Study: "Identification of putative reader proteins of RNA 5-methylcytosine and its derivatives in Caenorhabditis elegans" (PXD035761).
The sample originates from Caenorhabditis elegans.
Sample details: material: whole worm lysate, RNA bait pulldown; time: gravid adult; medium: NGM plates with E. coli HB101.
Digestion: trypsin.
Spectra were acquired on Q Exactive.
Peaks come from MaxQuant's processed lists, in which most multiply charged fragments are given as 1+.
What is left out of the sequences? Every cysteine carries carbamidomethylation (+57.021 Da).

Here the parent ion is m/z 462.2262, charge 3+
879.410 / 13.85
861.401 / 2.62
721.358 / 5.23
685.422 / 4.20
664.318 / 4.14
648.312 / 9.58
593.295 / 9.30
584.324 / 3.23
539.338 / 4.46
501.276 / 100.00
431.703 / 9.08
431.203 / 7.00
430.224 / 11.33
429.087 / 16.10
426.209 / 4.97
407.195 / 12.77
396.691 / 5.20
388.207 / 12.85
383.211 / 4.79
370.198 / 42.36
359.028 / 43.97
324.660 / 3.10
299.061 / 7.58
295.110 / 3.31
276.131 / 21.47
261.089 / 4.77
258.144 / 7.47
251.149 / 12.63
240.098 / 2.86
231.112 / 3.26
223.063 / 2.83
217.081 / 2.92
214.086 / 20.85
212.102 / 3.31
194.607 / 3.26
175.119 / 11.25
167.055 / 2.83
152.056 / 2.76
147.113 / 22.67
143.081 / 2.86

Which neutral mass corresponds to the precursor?
Multiplying (m/z − 1.00728) by 3 gives a neutral mass of 1383.657 Da.

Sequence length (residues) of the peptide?
Its length is 11 residues.

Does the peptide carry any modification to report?
No modifications to list.

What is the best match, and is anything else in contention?
1. HLHFEQSVMEK: confident

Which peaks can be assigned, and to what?
147.113 y1, 194.607 b3^2, 251.149 b2, 258.144 y2-18, 370.198 b3-18, 388.207 b3, 396.691 b6^2, 407.195 y3, 431.203 b7-18^2, 593.295 y5, 664.318 b5, 721.358 y6, 861.401 b7-18, 879.410 b7

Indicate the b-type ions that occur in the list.
b2, b3, b5, b6 and b7.

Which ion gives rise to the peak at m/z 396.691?
Peak at m/z 396.691, assigned b6^2: the first 6 residues (HLHFEQ), charge 2+.

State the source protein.
WD repeat-containing protein 46 (wdr-46, Q19873), residues 201 to 211.